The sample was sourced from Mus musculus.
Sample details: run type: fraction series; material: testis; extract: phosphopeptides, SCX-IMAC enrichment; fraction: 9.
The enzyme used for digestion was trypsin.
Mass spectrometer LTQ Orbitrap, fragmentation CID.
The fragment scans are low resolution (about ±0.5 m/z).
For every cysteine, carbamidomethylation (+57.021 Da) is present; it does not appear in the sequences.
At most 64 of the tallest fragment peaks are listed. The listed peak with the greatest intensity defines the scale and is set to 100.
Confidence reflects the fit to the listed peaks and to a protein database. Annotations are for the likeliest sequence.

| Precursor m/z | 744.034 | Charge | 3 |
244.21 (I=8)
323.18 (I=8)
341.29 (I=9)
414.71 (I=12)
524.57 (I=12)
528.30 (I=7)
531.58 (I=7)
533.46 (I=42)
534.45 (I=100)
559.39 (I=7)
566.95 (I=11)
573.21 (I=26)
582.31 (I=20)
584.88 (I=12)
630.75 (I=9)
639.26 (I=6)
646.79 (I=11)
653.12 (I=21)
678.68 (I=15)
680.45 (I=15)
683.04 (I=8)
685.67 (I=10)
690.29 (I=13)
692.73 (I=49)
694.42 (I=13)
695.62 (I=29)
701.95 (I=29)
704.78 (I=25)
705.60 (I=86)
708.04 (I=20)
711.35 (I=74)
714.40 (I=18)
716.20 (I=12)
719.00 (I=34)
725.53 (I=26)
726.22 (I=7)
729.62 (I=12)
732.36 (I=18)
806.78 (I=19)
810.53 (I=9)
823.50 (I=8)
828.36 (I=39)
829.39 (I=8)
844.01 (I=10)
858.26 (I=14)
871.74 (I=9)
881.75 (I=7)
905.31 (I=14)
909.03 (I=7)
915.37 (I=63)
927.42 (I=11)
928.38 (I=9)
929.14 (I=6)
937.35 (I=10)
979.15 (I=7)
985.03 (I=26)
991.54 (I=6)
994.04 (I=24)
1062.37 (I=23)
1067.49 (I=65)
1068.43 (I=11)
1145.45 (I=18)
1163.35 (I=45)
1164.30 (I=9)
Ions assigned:
244.21,y2+ +PK
828.36,y8+
414.71,y8++
1067.49,y11+ +PAA
534.45,y11++
584.88,y12++ +T
704.78,y15++ +PAA
823.50,y17++ +AS[Phospho]
528.30,b6+
991.54,b11+
1062.37,b12+ +A
531.58,b12++
1163.35,b13+ +T
582.31,b13++
630.75,b14++ +P
701.95,b16++ +AA
858.26,b19++ +PES
937.35,b21++ +GT
994.04,b22++ +I
639.26,b8-NH3+
1145.45,b13-H2O+
533.46,b13-H3PO4++
573.21,b13-H2O++
692.73,b16-H2O++
985.03,b22-H2O++
711.35,precursor-H3PO4+++
829.39,y8+ M+1
1068.43,y11+ M+1
1164.30,b13+ M+1
Candidates:
1. RAASAAGAS[Phospho]PAATPAAPESGTIPK - more likely than not, 75%
2. RAAS[Phospho]AAGASPAATPAAPESGTIPK - less likely, 10%
Protein match: Alkyldihydroxyacetonephosphate synthase, peroxisomal (Agps, Q8C0I1)
Location: 49-72
Neutral mass: 2229.080 Da